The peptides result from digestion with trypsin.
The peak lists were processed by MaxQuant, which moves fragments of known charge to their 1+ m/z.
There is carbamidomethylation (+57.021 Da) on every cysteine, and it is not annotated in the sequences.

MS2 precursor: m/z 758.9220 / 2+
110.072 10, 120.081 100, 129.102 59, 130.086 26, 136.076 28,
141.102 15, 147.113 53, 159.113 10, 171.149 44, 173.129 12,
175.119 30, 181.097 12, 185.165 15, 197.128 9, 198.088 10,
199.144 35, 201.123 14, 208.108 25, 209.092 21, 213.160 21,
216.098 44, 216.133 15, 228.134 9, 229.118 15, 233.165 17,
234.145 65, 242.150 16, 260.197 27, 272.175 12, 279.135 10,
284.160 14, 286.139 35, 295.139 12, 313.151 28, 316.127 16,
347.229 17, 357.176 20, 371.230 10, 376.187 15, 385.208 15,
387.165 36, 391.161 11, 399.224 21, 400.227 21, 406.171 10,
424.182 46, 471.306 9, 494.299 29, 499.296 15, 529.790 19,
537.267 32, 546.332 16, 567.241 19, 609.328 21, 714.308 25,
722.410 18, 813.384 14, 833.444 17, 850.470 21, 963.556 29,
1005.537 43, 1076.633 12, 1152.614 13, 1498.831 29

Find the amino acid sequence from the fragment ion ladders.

The neutral mass calculated from the precursor m/z 758.9220 and charge 2+ is 1515.829 Da.

The y series goes from the C-terminus, and its starting value is water plus a proton (19.018):
y1 147.113: +128.095 = K
y2 234.145: +87.032 = S
y3 347.229: +113.084 = L/I
y4 494.299: +147.070 = F
y5 609.328: +115.029 = D
y6 722.410: +113.082 = L/I
y7 850.470: +128.060 = Q
y8 963.556: +113.086 = L/I
y9 1076.633: +113.077 = L/I
Beyond the last y ion, up to the whole peptide (MH+): 440.20 = a gap (residues unknown)

Result: [gap 440.20]LLQLDFLSK, incomplete where a mass is shown. L = Leu or Ile.

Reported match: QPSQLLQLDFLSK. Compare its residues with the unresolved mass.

QPSQ accounts for the 440.20 gap (calc. 440.202).
Its calculated mass is 1515.830 Da, and the precursor gives 1515.829.

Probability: 0.99
Identified fragments:
m/z 147.113: y1
m/z 234.145: y2
m/z 347.229: y3
m/z 494.299: y4
m/z 609.328: y5
m/z 722.410: y6
m/z 850.470: y7
m/z 963.556: y8
m/z 1076.633: y9
m/z 313.151: b3
m/z 129.102: y1-H2O
m/z 130.086: y1-NH3
m/z 216.133: y2-H2O
m/z 833.444: y7-NH3
m/z 208.108: b2-H2O
m/z 209.092: b2-NH3
m/z 295.139: b3-H2O
m/z 424.182: b4-NH3
m/z 537.267: b5-NH3
m/z 1005.537: b9-H2O
m/z 1152.614: b10-H2O
m/z 173.129: int LS-CO
m/z 198.088: int SQ-H2O
m/z 201.123: int LS
m/z 216.098: int SQ
m/z 229.118: int LD
m/z 242.150: int QL
m/z 357.176: int QLD
m/z 376.187: int LDF
m/z 120.081: F immonium